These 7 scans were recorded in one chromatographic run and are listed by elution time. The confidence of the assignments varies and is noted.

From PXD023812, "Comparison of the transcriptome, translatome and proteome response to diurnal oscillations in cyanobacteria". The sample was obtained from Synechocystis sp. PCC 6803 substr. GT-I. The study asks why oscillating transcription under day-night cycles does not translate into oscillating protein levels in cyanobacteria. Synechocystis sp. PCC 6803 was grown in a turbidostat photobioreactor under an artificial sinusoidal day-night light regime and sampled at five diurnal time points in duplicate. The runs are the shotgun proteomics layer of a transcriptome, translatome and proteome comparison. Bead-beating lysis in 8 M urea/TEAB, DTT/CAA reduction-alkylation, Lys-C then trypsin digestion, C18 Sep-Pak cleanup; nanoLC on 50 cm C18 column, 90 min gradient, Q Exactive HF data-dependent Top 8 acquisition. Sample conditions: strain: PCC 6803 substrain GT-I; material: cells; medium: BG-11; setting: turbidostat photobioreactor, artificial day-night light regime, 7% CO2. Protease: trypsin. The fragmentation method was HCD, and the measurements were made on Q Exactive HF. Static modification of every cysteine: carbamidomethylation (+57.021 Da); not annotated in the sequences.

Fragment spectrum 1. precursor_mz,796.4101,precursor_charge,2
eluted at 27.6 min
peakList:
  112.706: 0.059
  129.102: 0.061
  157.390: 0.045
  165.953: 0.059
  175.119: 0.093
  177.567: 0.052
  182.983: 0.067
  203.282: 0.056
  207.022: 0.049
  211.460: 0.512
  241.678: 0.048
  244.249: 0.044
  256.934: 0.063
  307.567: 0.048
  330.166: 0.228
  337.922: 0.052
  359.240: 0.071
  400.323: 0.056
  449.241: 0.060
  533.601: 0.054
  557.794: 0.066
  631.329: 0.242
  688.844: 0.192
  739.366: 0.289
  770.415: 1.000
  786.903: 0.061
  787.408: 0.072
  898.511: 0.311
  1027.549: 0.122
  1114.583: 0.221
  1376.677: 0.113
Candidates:
1) ITDFSEKPQGEALR with an M+1 precursor	99%
Protein's organism: Synechocystis sp.
Residues the ladder does not order: P8-E11, A12-L13
Peak labels: y1 175.119; y3 359.240; y7 770.415; y8 898.511; y9 1027.549; y10 1114.583; y10²⁺ 557.794; y11²⁺ 631.329; y12 1376.677; y12²⁺ 688.844; y13²⁺ 739.366; b3 330.166; precursor-H2O²⁺ 786.903; precursor-H2O²⁺ M+1 787.408

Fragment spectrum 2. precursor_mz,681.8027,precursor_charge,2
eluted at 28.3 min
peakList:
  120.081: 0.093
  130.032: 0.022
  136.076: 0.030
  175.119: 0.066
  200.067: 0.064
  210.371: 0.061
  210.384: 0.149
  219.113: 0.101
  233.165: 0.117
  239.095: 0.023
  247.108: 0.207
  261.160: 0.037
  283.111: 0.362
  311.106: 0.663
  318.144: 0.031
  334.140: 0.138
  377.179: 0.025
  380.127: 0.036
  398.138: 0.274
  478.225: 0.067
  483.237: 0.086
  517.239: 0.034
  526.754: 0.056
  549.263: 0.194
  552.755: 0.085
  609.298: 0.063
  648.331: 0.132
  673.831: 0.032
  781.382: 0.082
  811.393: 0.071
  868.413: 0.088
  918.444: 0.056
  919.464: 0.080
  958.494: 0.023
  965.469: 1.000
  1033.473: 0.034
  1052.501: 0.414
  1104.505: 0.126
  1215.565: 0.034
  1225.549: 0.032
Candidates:
1) M[Oxidation]YSPGYVATS[Formyl]SR	45%
2) M[Oxidation]YSPGYVATSS[Formyl]R	45%
Protein's organism: Synechocystis sp.
Peak labels under the best match: y1 175.119; y3 377.179; y4 478.225; y5 549.263; y6 648.331; y7 811.393; y8 868.413; y9 965.469; y9²⁺ 483.237; y10 1052.501; y10²⁺ 526.754; y11 1215.565; b2 311.106; b3 398.138; b2-CH4SO 247.108; b3-CH4SO 334.140; b3-H2O 380.127; a2 283.111; int(PGY) 318.144; immonium Y 136.076

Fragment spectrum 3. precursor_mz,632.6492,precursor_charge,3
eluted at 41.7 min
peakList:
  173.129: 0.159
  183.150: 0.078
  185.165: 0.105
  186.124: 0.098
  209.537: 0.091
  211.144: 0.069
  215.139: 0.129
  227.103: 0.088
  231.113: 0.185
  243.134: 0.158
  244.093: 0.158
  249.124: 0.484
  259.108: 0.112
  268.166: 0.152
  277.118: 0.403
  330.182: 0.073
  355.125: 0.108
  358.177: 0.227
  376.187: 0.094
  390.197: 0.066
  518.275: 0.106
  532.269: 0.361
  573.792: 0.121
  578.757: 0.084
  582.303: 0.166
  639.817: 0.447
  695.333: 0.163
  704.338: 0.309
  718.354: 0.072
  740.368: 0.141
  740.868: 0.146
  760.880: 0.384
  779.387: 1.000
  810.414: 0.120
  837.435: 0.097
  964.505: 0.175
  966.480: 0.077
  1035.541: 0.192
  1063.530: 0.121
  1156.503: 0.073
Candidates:
1) EFVLEN[Deamidated]QAGKPGFTAMR	98%
Protein's organism: Synechocystis sp.
Residues the ladder does not order: E1-F2, G9-K10, P11-R17
Peak labels: y7 779.387; y7²⁺ 390.197; y9 964.505; y10 1035.541; y10²⁺ 518.275; y11²⁺ 582.303; y12²⁺ 639.817; y13²⁺ 704.338; y14²⁺ 760.880; y15²⁺ 810.414; b2 277.118; b3 376.187; y4-NH3²⁺ 231.113; y11-NH3²⁺ 573.792; y13-H2O²⁺ 695.333; b2-H2O 259.108; b3-H2O 358.177; a2 249.124; int(GK) 186.124; int(LE-CO) 215.139; int(LE) 243.134; int(N[Deamidated]Q) 244.093

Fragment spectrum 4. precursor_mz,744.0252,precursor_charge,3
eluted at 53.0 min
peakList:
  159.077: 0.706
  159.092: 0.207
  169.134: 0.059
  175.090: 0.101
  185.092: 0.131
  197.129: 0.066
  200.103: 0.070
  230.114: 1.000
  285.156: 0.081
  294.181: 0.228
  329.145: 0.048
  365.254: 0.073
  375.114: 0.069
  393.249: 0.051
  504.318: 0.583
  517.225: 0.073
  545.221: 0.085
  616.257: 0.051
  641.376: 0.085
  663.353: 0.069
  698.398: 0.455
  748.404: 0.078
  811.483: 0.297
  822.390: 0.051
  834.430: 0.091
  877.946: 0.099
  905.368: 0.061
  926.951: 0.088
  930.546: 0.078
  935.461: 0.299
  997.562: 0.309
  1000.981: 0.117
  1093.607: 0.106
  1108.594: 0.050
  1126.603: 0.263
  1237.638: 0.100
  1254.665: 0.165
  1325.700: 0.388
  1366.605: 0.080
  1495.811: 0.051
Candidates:
1) TGAMN[Deamidated]SGDGIAQEWIGHPIFK	99%
Protein's organism: Synechocystis sp.
Residues the ladder does not order: T1-G2, G7-D8, G9-I10, P18-I19, F20-K21
Peak labels: y2 294.181; y4 504.318; y5 641.376; y6 698.398; y7 811.483; y8 997.562; y9 1126.603; y10 1254.665; y11 1325.700; y11²⁺ 663.353; y13 1495.811; y13²⁺ 748.404; y15²⁺ 834.430; y16²⁺ 877.946; y17²⁺ 935.461; y18²⁺ 1000.981; b2 159.077; b3 230.114; b10 905.368; y9-H2O 1108.594; y10-NH3 1237.638; y17-NH3²⁺ 926.951; int(AQ) 200.103; int(AQE) 329.145; int(N[Deamidated]SGD) 375.114; immonium W 159.092

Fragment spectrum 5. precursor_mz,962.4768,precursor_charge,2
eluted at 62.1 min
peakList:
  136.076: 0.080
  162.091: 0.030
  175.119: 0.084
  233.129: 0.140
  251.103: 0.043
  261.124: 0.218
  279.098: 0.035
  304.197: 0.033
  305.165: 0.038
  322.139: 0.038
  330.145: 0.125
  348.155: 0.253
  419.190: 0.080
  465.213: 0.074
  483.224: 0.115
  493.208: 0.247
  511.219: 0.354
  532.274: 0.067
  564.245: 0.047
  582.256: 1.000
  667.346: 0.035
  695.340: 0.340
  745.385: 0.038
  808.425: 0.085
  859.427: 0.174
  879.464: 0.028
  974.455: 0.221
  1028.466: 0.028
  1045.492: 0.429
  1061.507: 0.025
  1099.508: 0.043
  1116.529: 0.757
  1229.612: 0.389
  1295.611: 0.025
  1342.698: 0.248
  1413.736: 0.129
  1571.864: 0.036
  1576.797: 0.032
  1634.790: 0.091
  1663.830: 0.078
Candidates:
1) [Delta:H(2)C(2)]-YASYALIAADNNVLDER	90%
Protein's organism: Synechocystis sp.
Residues the ladder does not order: Y1-A2, N12-V13, D15-E16
Peak labels: y1 175.119; y3 419.190; y4 532.274; y6 745.385; y7 859.427; y8 974.455; y9 1045.492; y10 1116.529; y11 1229.612; y12 1342.698; y13 1413.736; y14 1576.797; y15 1663.830; b2 261.124; b3 348.155; b4 511.219; b5 582.256; b6 695.340; b7 808.425; b8 879.464; y9-NH3 1028.466; y10-NH3 1099.508; b3-H2O 330.145; b4-H2O 493.208; b5-H2O 564.245; a1 162.091; a2 233.129; a4 483.224; a6 667.346; int(SY) 251.103; int(ASY) 322.139; immonium Y 136.076

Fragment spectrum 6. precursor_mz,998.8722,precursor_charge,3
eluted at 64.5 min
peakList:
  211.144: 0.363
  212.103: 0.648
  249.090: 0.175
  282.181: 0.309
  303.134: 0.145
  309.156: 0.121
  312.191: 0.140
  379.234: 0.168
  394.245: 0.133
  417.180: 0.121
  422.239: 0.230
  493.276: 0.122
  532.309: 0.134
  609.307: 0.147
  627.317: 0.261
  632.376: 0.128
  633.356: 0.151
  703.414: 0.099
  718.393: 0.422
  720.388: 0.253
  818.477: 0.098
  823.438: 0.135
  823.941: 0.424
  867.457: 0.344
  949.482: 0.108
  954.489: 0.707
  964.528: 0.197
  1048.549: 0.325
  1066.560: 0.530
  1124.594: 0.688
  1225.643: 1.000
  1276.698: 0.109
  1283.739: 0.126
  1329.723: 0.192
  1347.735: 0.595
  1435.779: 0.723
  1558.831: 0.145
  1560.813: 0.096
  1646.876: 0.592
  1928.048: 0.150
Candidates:
1) M[Oxidation]TPAPLPVGSVPLAPNPITGLSFSTGGSAIK with an M+1 precursor	99%
Protein's organism: Synechocystis sp.
Residues the ladder does not order: M1-T2, P3-A4, P5-L6, P7-V8, G9-V11, P12-L13, P15-N16, P17-I18, G20-L21, G26-K31
Peak labels: y6 532.309; y7 633.356; y8 720.388; y9 867.457; y10 954.489; y12 1124.594; y13 1225.643; y15 1435.779; y15²⁺ 718.393; y17 1646.876; y17²⁺ 823.941; y20 1928.048; y20²⁺ 964.528; b2 249.090; b4 417.180; b6 627.317; b8 823.438; b11 1066.560; b13 1276.698; b14 1347.735; b16 1558.831; b6-H2O 609.307; b10-H2O 949.482; b11-H2O 1048.549; b14-CH4SO 1283.739; b14-H2O 1329.723; int(PL) 211.144; int(PN) 212.103; int(APL) 282.181; int(PNP) 309.156; int(PIT) 312.191; int(PAPL) 379.234; int(PNPI) 422.239; int(PLAPN) 493.276

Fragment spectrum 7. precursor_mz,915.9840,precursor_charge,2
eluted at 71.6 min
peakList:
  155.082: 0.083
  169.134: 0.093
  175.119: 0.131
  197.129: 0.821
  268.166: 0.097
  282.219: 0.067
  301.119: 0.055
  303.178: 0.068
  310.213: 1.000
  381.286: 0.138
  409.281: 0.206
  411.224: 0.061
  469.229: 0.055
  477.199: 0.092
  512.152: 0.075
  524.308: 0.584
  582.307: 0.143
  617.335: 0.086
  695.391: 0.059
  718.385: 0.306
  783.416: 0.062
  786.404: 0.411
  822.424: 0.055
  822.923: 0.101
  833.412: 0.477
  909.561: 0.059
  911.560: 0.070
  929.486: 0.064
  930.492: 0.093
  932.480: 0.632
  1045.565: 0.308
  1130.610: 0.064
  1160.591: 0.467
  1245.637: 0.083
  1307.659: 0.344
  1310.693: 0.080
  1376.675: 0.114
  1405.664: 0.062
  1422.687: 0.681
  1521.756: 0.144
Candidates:
1) [Delta:H(2)C(2)]-IGLVDFDIVDTSNLQR	90%
Protein's organism: Synechocystis sp.
Residues the ladder does not order: I1-G2, S12-L14
Peak labels: y1 175.119; y2 303.178; y5 617.335; y6 718.385; y7 833.412; y8 932.480; y9 1045.565; y10 1160.591; y11 1307.659; y12 1422.687; y13 1521.756; b2 197.129; b3 310.213; b4 409.281; b5 524.308; b7 786.404; y12-NH3 1405.664; a2 169.134; a3 282.219; a4 381.286; int(VDFD) 477.199